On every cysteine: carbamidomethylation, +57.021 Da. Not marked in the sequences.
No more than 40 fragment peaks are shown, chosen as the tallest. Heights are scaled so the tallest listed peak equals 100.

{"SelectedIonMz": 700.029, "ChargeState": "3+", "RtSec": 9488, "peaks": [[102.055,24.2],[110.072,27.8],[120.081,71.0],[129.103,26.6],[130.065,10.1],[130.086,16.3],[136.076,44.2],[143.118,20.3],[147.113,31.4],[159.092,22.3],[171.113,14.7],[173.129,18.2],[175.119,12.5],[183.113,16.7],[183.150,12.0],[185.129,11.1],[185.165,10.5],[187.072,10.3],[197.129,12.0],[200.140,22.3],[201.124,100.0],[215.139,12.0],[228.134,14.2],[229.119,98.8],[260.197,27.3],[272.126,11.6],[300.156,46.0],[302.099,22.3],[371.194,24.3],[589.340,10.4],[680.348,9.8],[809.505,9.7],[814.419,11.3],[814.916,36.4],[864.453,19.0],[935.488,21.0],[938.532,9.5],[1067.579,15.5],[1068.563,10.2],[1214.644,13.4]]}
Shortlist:
1. VEAAVGEDLFQ[Deamidated]EAHEVILK | 0.99
PTMs: deamidation on Q11; Formula: C94H148N22O32; Share of listed intensity explained: 73%; Bond coverage: 9 of 18; From protein: Glutathione S-transferase theta-1 (GSTT1, P30711); Position in protein: 198-216; Taxon: Homo sapiens; Precursor neutral mass: 2097.065 Da
Fragment annotation: 102.06 -> immonium E; 110.07 -> immonium H; 120.08 -> immonium F; 129.10 -> y1-18; 130.09 -> y1-17; 143.12 -> int AV-28; 147.11 -> y1; 171.11 -> int AV; 187.07 -> int GE; 201.12 -> a2; 228.13 -> int AVG; 229.12 -> b2; 260.20 -> y2; 272.13 -> int EAA; 300.16 -> b3; 302.10 -> int GED; 371.19 -> b4; 814.92 -> y14^2; 864.45 -> y15^2; 935.49 -> y17^2; 938.53 -> y8; 1067.58 -> y9; 1214.64 -> y10

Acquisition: The sample under study is from Homo sapiens. Conditions of this sample: material: prostate tissue, formalin-fixed paraffin-embedded; method: Super-SILAC spike-in standard, SAX fractionation, Q Exactive; extract: whole cell protein extract, FASP digest. The enzyme used for digestion was trypsin. Fragmentation by HCD.